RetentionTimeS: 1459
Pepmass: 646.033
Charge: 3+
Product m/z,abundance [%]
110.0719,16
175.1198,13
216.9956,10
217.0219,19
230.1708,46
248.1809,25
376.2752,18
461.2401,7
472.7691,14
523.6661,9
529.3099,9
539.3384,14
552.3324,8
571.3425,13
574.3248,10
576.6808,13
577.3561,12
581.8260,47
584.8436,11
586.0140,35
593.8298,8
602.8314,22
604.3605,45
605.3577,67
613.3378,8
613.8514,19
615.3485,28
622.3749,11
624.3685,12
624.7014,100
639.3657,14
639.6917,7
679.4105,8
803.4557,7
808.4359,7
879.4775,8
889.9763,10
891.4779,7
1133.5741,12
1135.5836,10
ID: (tmt)-AQHLHQLAADT(-h2o)YK(tmt) [85%]
Formula: C82[13C]8H140N22[15N]2O23; Theoretical neutral mass: 1935.0732 Da; Share of listed intensity explained: 34%; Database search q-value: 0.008; From protein: Somatotropin (Gh1, P01244); Organism: Rattus norvegicus; Neutral mass: 1935.077 Da; Order not fixed by the main ion series: A1-L4, H5-Q6, A9-D10
Peak labels:
  376.2752 y1
  539.3384 y2
  622.3749 y3
  808.4359 y5
  879.4775 y6
  679.4105 b4
  472.7691 b6++
  529.3099 b7++
  604.3605 y3-H2O
  605.3577 y3-NH3
  110.0719 immonium H
  230.1708 tag ion

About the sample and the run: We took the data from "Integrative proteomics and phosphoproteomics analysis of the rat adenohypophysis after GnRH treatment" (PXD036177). Sample from Rattus norvegicus. Experimental condition: material: adenohypophysis; multiplexed conditions: negative control and GnRH (gonadorelin) treated. Enzyme: trypsin. Which instrument and fragmentation? Q Exactive HF and HCD.